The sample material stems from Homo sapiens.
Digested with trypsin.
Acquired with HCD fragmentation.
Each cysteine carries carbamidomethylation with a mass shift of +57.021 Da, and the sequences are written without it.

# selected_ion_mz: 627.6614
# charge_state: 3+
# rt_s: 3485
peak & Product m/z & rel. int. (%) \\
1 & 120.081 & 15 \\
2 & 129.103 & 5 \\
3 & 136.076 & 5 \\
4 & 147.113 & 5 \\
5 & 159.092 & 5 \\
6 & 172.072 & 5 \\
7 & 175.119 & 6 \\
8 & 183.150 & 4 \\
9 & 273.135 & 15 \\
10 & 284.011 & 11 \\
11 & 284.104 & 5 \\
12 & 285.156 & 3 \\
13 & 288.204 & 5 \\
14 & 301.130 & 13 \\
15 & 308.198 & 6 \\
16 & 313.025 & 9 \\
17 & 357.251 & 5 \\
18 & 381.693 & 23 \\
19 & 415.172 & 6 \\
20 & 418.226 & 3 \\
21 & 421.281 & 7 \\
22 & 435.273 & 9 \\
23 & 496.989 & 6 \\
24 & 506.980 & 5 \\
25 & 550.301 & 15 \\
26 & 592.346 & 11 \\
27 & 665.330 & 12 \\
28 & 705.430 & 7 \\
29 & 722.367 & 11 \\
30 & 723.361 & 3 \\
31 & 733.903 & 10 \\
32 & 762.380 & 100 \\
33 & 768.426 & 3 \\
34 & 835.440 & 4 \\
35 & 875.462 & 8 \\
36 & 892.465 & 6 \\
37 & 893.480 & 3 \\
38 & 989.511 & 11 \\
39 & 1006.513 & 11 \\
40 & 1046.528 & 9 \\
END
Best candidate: NWNPPLLGNLPDDFLR
Match probability: 0.99
Other possibilities: none close
PTMs: none | Chemical formula: C87H129N23O24 | Precursor error: +2.3 ppm | Cleavages seen: 12 of 15 | From protein: CUE domain-containing protein 1 (CUEDC1, Q9NWM3) | Species: Homo sapiens | Residues the ladder does not order: N1-W2, P4-L6
Interpreted peaks:
- y6, 762.380
- y6 2+, 381.693
- a2, 273.135
- y4, 550.301
- F immonium, 120.081
- b2, 301.130
- y5, 665.330
- int(PPLLGN), 592.346
- b6, 722.367
- y8, 989.511
- b9, 1006.513
- y13 2+, 733.903
- y3, 435.273
- y9, 1046.528
- y7, 875.462
- int(PPLL), 421.281
- int(PPL), 308.198
- y1, 175.119
- b3, 415.172
- b8, 892.465
- y2, 288.204
- W immonium, 159.092
- b2-NH3, 284.104
- int(GN), 172.072
- b7, 835.440
- int(LGN), 285.156